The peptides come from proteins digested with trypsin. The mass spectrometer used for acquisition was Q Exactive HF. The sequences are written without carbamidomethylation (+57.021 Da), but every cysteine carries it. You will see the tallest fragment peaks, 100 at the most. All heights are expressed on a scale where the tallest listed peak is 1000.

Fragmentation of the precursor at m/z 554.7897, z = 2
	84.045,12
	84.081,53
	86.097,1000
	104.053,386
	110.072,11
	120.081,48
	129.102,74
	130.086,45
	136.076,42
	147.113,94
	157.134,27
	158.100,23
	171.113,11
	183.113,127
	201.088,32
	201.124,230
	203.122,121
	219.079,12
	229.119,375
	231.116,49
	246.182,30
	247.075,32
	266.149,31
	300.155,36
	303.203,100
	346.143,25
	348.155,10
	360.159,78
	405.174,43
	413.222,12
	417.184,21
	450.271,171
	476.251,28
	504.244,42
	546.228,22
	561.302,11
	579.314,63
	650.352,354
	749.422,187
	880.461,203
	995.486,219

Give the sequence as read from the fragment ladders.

The precursor's neutral mass is 1107.565 Da, given m/z 554.7897 and charge 2+.

The y series is read from the C-terminus and starts from water plus a proton (19.018):
y1 147.113: +128.095 = K
y2 246.182: +99.069 = V
y3 303.203: +57.021 = G
y4 450.271: +147.068 = F
y5 579.314: +129.043 = E
y6 650.352: +71.038 = A
y7 749.422: +99.070 = V
y8 880.461: +131.039 = M
y9 995.486: +115.025 = D
From the last y ion to the whole peptide (MH+): 113.09 = L/I

The b series is read from the N-terminus and starts from a proton (1.007):
b2 229.119: +228.112 = a mass that would fit D + L/I, or E + V, or M + P
b3 360.159: +131.040 = M

Sequence matched: IDMVAEFGVK (theoretical mass 1107.563 Da). The masses do not tell L from I, so that choice is not read from the ladders.

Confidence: 99%
Labelled peaks: 84.045: immonium E-H2O, 84.081: immonium K-NH3, 86.097: immonium L/I, 104.053: immonium M, 120.081: immonium F, 129.102: y1-H2O, 130.086: y1-NH3, 147.113: y1, 171.113: internal-VA, 201.088: internal-AE, 201.124: a2, 203.122: internal-MV-CO, 219.079: internal-DM-CO, 229.119: b2, 231.116: internal-MV, 246.182: y2, 247.075: internal-DM, 300.155: internal-VAE, 303.203: y3, 346.143: internal-DMV, 348.155: internal-AEF, 360.159: b3, 417.184: internal-DMVA, 450.271: y4, 561.302: y5-H2O, 579.314: y5, 650.352: y6, 749.422: y7, 880.461: y8, 995.486: y9